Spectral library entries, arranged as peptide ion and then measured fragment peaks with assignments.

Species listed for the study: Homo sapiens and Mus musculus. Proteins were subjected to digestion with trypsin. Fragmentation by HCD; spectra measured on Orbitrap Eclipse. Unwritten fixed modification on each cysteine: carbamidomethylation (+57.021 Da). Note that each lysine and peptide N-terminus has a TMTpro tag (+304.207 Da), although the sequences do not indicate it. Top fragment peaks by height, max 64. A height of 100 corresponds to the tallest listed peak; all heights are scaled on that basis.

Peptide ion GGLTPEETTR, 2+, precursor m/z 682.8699
158.092 8 y1-NH3
175.119 28 y1
181.476 30
199.107 7
203.102 3
227.102 13
230.170 9
233.180 6
259.140 5 y2-NH3
262.150 7
276.166 9 y2
305.214 6 intact tag
328.150 4 int. TPE
333.188 3
356.145 14 int. PEE
360.187 4 y3-NH3
362.236 5 b1
377.214 22 y3
419.257 9 b2
439.182 6
451.320 5
457.192 8 int. TPEE
488.247 3 y4-H2O
504.346 10 a3
506.256 28 y4
522.219 3
532.341 19 b3
540.230 5
558.239 3 int. PEETT
589.363 6
605.393 5 a4
615.378 6 b4-H2O
633.388 36 b4
660.856 6
672.320 6
697.314 5
708.378 6
715.325 16 y6-NH3
732.351 27 y6
789.372 3
833.398 7 y7
859.482 11 b6
933.487 4
946.482 4 y8
988.525 6 b7
1003.503 8 y9
1060.526 10
1085.495 3
1117.549 3
1132.559 8
1135.570 8
1142.549 5
1159.571 18
1163.581 7
1165.588 10
1185.584 4
1186.572 23
1189.582 7
1191.592 10
1192.589 13
1203.596 100
1207.607 36
1209.614 57
1232.592 5
How sure: very high

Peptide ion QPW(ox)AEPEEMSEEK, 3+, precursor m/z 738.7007
136.076 3
167.081 3
181.477 27
189.087 3 int. SE-CO
195.076 2
199.108 17 int. EP-CO
201.087 2 int. AE
207.113 2
209.092 3 int. EP-H2O
217.082 2 int. SE
227.103 28 int. EP
230.170 7
231.098 2 int. EE-CO
233.180 4
241.082 4 int. EE-H2O
248.194 2
256.144 2
259.092 6 int. EE
284.139 3
300.134 6 int. PW(ox)
300.178 3
305.215 13 intact tag
322.241 4
328.150 3
338.135 4 int. EPE-H2O
344.709 3
356.145 27 int. EPE
366.704 2
371.172 2 int. PW(ox)A
385.151 2
388.288 5
402.723 2
405.278 15 a1
432.271 3
433.273 100 b1
451.320 33 y1
482.203 2
487.186 2 int. PEEM
500.214 3 int. PW(ox)AE
530.326 5 b2
538.352 4
562.352 5 y2-H2O
580.363 25 y2
587.347 2
599.348 2
688.410 3
691.394 3 y3-H2O
709.405 10 y3
716.405 5
732.400 8 b3
759.446 2
775.440 2 a4
778.425 3 y4-H2O
787.442 5
796.436 20 y4
803.436 8 b4
879.471 2
904.484 4 a5
914.468 4 b5-H2O
916.483 9
927.478 5 y5
932.478 18 b5
1056.518 2 y6
1282.613 2 y8
How sure: very high

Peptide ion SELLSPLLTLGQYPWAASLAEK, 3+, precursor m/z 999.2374
121.126 3
125.071 4
136.076 4 imm. Y
136.237 3
143.064 3
173.575 4
174.822 3
177.257 3
179.111 4
181.473 60
181.480 100
183.149 7
185.122 3
187.144 7
197.350 4
199.281 4
211.144 13
215.139 6
221.245 5
227.194 4
228.748 4
256.144 9
270.091 4
275.987 6
284.139 12
305.214 7 intact tag
311.334 4
347.120 4
347.570 4
355.176 10 int. PWA
358.326 4
407.265 9
408.742 6
426.214 6 int. PWAA
451.319 12 y1
457.270 6
521.289 17 b2
580.363 16 y2
602.497 5
634.373 27 b3
651.400 19 y3
747.457 32 b4
764.485 8 y4
816.478 25 b5-H2O
834.489 45 b5
851.514 7 y5
922.553 9 y6
982.088 5
993.592 5 y7
1044.627 18 b7
1064.812 5
1319.860 5
1322.459 6
1322.577 5
1681.601 5
1831.426 6
1844.833 5
1964.388 5
1973.479 5
How sure: very high

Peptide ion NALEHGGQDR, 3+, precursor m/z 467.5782
120.775 3
140.573 4
143.872 3
156.270 4
158.092 5 y1-NH3
169.061 4
175.119 29 y1
181.325 4
181.475 100
181.481 20
195.087 4 int. HG
218.900 4
221.103 5
230.169 5
242.640 4
276.216 5
277.192 5
277.220 7
305.214 16 intact tag
320.206 5
321.209 14
323.224 7
329.953 4
335.157 10 y6++
350.236 6
383.102 5
419.257 29 b1
452.251 6
462.299 14 a2
475.223 5 y4
490.294 33 b2
498.955 4
505.294 5
515.223 5 y5-NH3
532.247 33 y5
554.868 5
559.316 5
575.384 6 a3
583.304 4
603.378 13 b3
606.392 6
669.305 13 y6
686.551 5
732.419 7 b4
798.349 12 y7
842.478 4
852.471 5
982.465 5 y9
How sure: very high

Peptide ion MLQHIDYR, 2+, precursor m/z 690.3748
136.075 10 imm. Y
149.588 5
149.593 9
149.597 6
149.602 14
149.607 24
149.613 17
149.618 7
149.622 9
149.627 5
149.632 4
156.077 12
158.092 5 y1-NH3
175.119 30 y1
181.472 6
181.479 25
198.076 5
206.092 6
221.103 6
223.155 6
230.170 10
232.177 5
233.180 13
249.098 11
251.150 8
255.097 5
266.125 5
305.214 28 intact tag
320.709 9
321.156 11 y2-NH3
323.225 8
338.182 100 y2
348.167 5
349.183 5
366.177 5 int. HID
376.288 10
379.209 7 int. LQH
388.288 6
404.283 17
407.731 5 b4++
408.260 4 a1
418.298 7
420.242 6
436.255 14 b1
451.320 15
503.352 13
518.326 11
548.829 4
549.340 11 b2
631.410 16
640.411 9
677.398 25 b3
703.353 6 y5
912.483 4
933.494 5
934.497 7
944.495 5 y7
1042.567 5 b6
1154.625 5
1217.790 17
1218.608 27
1218.791 20
1222.617 10
1224.625 11
How sure: very high